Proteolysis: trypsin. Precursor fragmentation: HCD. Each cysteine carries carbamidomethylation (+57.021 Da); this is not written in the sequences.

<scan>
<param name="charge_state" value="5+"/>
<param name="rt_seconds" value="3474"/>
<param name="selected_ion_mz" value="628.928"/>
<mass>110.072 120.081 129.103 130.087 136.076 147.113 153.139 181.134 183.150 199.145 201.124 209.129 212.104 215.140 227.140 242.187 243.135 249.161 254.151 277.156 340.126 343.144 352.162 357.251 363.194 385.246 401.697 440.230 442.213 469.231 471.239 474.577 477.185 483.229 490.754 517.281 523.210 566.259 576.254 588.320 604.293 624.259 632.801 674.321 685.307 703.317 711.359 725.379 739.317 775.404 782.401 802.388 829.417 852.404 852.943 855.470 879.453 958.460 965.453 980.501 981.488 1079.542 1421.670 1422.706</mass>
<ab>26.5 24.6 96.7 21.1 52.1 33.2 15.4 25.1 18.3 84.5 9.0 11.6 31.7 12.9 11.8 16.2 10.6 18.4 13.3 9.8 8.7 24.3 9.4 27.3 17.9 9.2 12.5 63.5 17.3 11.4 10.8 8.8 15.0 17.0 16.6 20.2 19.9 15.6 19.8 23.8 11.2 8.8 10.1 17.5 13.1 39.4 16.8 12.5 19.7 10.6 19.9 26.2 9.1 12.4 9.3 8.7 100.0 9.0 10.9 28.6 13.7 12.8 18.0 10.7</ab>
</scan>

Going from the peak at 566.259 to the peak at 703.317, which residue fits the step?
Measured gap 137.058 versus residue mass 137.059: a match to histidine (H).

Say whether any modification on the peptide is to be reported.
Reportable modification: yes; acetylation on the N-terminus.

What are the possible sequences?
1. (ac)-ALSDHHVYLEGTLLKPNMVTPGHACPIK	high

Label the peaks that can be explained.
110.072 -> imm. H | 129.103 -> y1-H2O | 130.087 -> y1-NH3 | 136.076 -> imm. Y | 147.113 -> y1 | 199.145 -> a2 | 201.124 -> internal LS | 209.129 -> b2-H2O | 212.104 -> internal PN | 215.140 -> internal TL | 227.140 -> b2 | 242.187 -> y2-H2O | 243.135 -> internal LE | 249.161 -> internal YL-CO | 277.156 -> internal YL | 340.126 -> internal SDH | 343.144 -> internal PNM | 352.162 -> b6^2 | 357.251 -> y3 | 363.194 -> y6^2 | 385.246 -> internal GTLL | 401.697 -> b7^2 | 440.230 -> y8^2 | 442.213 -> internal PNMV | 471.239 -> internal KPNM | 474.577 -> y13^3 | 477.185 -> internal SDHH | 483.229 -> b8^2 | 490.754 -> y9^2 | 517.281 -> y4 | 523.210 -> internal PGHAC | 566.259 -> b5 | 588.320 -> y5 | 604.293 -> b10^2 | 632.801 -> b11^2 | 674.321 -> b12-H2O^2 | 685.307 -> b6-H2O | 703.317 -> b6 | 711.359 -> y13^2 | 725.379 -> y6 | 775.404 -> y14^2 | 782.401 -> y7 | 802.388 -> b7 | 879.453 -> y8 | 965.453 -> b8 | 980.501 -> y9